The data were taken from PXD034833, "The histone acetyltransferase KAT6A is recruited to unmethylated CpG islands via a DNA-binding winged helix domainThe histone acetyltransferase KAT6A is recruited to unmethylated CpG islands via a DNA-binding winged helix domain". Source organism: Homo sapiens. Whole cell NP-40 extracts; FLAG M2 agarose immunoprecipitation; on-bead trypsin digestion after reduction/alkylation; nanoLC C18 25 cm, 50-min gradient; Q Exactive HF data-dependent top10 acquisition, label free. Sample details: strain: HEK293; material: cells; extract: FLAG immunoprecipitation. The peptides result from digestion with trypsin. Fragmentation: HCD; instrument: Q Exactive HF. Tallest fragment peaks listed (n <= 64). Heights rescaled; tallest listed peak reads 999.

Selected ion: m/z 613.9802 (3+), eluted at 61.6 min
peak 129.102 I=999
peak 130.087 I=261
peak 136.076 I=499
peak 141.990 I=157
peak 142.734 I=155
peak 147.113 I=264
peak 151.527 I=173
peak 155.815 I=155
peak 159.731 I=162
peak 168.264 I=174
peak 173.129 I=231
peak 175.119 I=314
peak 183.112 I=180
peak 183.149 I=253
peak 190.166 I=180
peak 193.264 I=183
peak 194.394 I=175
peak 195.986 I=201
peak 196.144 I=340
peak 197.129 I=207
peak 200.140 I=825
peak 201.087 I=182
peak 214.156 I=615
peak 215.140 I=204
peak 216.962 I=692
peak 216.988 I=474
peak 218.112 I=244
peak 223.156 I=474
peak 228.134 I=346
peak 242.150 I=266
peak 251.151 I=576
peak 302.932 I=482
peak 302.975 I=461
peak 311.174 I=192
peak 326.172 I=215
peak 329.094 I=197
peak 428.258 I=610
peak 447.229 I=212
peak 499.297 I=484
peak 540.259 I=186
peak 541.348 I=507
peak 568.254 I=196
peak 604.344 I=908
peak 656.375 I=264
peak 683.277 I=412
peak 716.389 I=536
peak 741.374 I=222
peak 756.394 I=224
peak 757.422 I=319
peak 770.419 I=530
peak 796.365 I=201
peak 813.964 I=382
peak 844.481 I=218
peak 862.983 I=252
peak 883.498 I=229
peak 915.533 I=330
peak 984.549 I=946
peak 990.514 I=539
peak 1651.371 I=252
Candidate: HLDMADLEAKLQEAQK - confident, 99%
Mods: none; Chemical formula: C78H130N22O27S; Intensity explained: 23%; Bonds covered: 8 of 15; Taxon: Homo sapiens
Annotation: 129.102 -> y1-H2O; 130.087 -> y1-NH3; 147.113 -> y1; 223.156 -> a2; 251.151 -> b2; 540.259 -> a5; 568.254 -> b5; 683.277 -> b6; 716.389 -> y6; 796.365 -> b7; 844.481 -> y7; 915.533 -> y8